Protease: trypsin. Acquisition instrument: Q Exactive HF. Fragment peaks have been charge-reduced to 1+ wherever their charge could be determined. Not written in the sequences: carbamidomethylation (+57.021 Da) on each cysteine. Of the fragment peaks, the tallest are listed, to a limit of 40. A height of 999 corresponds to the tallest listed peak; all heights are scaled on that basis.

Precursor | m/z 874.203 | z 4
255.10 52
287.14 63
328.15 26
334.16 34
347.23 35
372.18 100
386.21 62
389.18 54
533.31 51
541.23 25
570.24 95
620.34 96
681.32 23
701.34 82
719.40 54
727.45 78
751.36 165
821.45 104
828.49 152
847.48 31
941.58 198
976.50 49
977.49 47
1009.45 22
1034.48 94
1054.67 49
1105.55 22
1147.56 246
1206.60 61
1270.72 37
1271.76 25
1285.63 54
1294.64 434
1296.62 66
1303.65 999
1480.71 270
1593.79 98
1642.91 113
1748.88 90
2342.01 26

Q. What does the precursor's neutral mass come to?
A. The calculation (m/z − 1.00728) × 4 returns 3492.783 Da.

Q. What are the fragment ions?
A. 1303.65 -> y11, 1294.64 -> b13, 1480.71 -> b14, 1147.56 -> b12, 751.36 -> b8, 1593.79 -> b15, 620.34 -> y5, 1034.48 -> b11, 287.14 -> TGQ internal, 386.21 -> VTGQ internal, 1206.60 -> y10, 1285.63 -> y11-H2O, 719.40 -> y6, 533.31 -> y4, 976.50 -> y8, 347.23 -> y3, 334.16 -> FW internal, 847.48 -> y7, 328.15 -> PTE internal, 541.23 -> b6, 1105.55 -> y9

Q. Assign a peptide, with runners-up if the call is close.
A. APGGEEPLPEGLFWLLVTGQVPTEEQVSWLSK (confidence 0.99)